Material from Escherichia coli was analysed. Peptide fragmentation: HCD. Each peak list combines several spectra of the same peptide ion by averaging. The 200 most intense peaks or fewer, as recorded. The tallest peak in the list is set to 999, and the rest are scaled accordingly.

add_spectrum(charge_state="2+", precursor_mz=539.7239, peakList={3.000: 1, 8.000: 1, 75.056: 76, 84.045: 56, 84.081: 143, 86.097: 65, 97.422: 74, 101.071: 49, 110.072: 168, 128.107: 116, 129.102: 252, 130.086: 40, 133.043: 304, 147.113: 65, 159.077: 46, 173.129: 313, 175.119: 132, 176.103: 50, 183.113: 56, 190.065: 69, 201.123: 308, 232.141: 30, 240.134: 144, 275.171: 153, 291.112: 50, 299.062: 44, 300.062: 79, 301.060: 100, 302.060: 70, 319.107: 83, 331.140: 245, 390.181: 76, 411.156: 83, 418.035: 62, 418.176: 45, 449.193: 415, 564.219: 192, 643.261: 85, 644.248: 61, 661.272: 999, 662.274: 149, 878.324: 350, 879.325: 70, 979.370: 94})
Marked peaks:
- imm(C(cam)), 133.043
- internal TG, 159.077
- a2, 173.129
- y1, 175.119
- b2-H2O, 183.113
- b2, 201.123
- y2, 232.141
- b3-H2O, 240.134
- internal TGC[Carbamidomethyl], 319.107
- y6++, 331.140
- a4, 390.181
- y7++, 411.156
- b4, 418.176
- y4, 449.193
- y5, 564.219
- y6-NH3, 644.248
- y6, 661.272
- y6 M+1, 662.274
- y8, 878.324
- y8 M+1, 879.325
- y9, 979.370
Proposed peptides:
1) VTGC[Carbamidomethyl]PN[Deamidated]GC[Carbamidomethyl]GR (high)
Formula: C40H67N15O16S2 | Explained intensity: 69% | Bond coverage: 8 of 9 | From protein: Sulfite reductase [NADPH] hemoprotein beta-component (cysI, P17846) | Position in protein: 476-485